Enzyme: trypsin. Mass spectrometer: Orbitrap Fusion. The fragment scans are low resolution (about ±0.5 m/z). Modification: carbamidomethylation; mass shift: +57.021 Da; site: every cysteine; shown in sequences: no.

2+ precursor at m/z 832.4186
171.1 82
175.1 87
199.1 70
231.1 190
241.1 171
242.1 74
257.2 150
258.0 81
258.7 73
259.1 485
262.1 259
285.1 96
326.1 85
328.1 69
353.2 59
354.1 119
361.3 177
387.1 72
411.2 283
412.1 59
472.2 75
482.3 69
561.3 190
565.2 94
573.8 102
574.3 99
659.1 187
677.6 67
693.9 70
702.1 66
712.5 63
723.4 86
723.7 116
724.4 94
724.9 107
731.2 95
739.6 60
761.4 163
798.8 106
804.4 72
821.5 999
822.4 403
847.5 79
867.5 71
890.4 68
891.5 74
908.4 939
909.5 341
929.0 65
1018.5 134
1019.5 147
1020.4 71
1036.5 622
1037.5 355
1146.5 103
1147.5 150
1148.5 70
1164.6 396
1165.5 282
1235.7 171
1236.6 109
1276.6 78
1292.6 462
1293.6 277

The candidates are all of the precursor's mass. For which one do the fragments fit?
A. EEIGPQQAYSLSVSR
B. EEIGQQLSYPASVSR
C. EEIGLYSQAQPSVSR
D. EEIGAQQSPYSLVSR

Answer: D
Matched b and y ions per candidate: 7 for A, 7 for B, 7 for C and 13 for D.

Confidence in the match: confident
Assigned peaks:
- y1, 175.1
- a2, 231.1
- b2-H2O, 241.1
- b2, 259.1
- y2, 262.1
- b3-H2O, 354.1
- y3, 361.3
- b4-H2O, 411.2
- a5, 472.2
- b5-H2O, 482.3
- y5, 561.3
- y10-H2O(2+), 573.8
- y6, 724.4
- y7-NH3, 804.4
- y7, 821.5
- y7+i, 822.4
- y8-H2O, 890.4
- y8-NH3, 891.5
- y8, 908.4
- y8+i, 909.5
- y9-H2O, 1018.5
- y9-NH3, 1019.5
- y9-NH3+i, 1020.4
- y9, 1036.5
- y9+i, 1037.5
- y10-H2O, 1146.5
- y10-NH3, 1147.5
- y10-NH3+i, 1148.5
- y10, 1164.6
- y10+i, 1165.5
- y11, 1235.7
- y11+i, 1236.6
- y12, 1292.6
- y12+i, 1293.6